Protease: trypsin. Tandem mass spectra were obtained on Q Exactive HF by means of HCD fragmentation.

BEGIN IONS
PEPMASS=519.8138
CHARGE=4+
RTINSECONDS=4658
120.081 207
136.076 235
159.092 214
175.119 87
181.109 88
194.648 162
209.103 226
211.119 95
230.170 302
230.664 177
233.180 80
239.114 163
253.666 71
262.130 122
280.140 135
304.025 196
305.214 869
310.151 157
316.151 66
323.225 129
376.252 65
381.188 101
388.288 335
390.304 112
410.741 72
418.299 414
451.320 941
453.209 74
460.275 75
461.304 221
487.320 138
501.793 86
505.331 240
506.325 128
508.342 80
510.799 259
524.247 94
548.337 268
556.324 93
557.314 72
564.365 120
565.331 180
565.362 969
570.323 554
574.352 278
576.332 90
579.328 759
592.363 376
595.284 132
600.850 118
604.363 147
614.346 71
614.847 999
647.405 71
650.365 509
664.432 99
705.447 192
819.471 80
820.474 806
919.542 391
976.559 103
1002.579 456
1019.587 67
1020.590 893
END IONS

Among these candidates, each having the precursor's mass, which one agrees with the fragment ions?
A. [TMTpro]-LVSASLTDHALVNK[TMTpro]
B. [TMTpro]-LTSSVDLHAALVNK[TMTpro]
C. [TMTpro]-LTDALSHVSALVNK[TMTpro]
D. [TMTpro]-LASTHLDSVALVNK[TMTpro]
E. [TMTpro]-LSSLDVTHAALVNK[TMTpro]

The peptide is [TMTpro]-LSSLDVTHAALVNK[TMTpro] (E).

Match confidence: confident
What each peak is:
mz,ion
451.320,y1
565.362,y2
664.432,y3
418.299,b1
505.331,b2
592.363,b3
705.447,b4
820.474,b5
919.542,b6
1020.590,b7
579.328,b8²⁺
614.847,b9²⁺
650.365,b10²⁺
548.337,y2-NH3
647.405,y3-NH3
487.320,b2-H2O
574.352,b3-H2O
1002.579,b7-H2O
570.323,b8-H2O²⁺
390.304,a1
564.365,a3
181.109,internal-HA-CO
209.103,internal-HA
211.119,internal-TH-CO
239.114,internal-TH
280.140,internal-HAA
310.151,internal-THA
316.151,internal-SLD
381.188,internal-THAA
453.209,internal-DVTH
305.214,cleaved tag